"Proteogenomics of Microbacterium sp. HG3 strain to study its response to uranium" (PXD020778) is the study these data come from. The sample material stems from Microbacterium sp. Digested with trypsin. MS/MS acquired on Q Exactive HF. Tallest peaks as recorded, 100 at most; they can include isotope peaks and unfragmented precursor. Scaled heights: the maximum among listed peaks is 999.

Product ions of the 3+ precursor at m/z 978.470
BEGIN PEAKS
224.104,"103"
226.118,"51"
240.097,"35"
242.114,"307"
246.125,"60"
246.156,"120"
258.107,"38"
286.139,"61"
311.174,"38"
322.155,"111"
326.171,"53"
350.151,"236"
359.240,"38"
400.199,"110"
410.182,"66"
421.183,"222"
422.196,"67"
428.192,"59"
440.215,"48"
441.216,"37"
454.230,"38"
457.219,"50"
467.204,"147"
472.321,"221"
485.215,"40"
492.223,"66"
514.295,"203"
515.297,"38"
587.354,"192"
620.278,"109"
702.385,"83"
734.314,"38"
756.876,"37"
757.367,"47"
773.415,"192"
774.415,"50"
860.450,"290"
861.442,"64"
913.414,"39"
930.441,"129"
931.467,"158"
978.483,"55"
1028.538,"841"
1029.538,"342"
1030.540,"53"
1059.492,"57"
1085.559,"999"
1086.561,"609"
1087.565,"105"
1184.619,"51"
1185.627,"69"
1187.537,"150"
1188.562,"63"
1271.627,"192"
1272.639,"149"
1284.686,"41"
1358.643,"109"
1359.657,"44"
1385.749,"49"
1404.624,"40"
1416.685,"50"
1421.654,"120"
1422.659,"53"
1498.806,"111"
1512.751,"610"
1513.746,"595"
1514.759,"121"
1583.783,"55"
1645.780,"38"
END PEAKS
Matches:
1. YWAAQGGPVEQYAPGSWGPASADDLLAR | confident
Formula: C133H189N35O41 | Calculated mass: 2932.3780 Da | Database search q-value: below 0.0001 | Observed mass: 2932.388 Da
Explained peaks: int. PGS-H2O = 224.104; int. APG = 226.118; int. EQ-H2O = 240.097; int. PGS = 242.114; y2+ = 246.156; int. EQ = 258.107; int. GGPV = 311.174; a2+ = 322.155; int. PVE = 326.171; b2+ = 350.151; y3+ = 359.240; b3+ = 421.183; int. PGSW = 428.192; int. PVEQ = 454.230; int. WAAQ = 457.219; y4+ = 472.321; int. PGSWG = 485.215; b4+ = 492.223; y5+ = 587.354; b5+ = 620.278; y6+ = 702.385; b7+ = 734.314; y15++ = 756.876; y7+ = 773.415; y7+ isotope = 774.415; y8+ = 860.450; b9-NH3+ = 913.414; b9+ = 930.441; y9+ = 931.467; y10+ = 1028.538; y10+ isotope = 1029.538; y10+ 2nd isotope = 1030.540; b10+ = 1059.492; y11+ = 1085.559; y11+ isotope = 1086.561; y11+ 2nd isotope = 1087.565; b11+ = 1187.537; y12+ = 1271.627; y12+ isotope = 1272.639; y13+ = 1358.643; y13+ isotope = 1359.657; b13-NH3+ = 1404.624; b13+ = 1421.654; b13+ isotope = 1422.659; y15+ = 1512.751; y15+ isotope = 1513.746; y15+ 2nd isotope = 1514.759; y16+ = 1583.783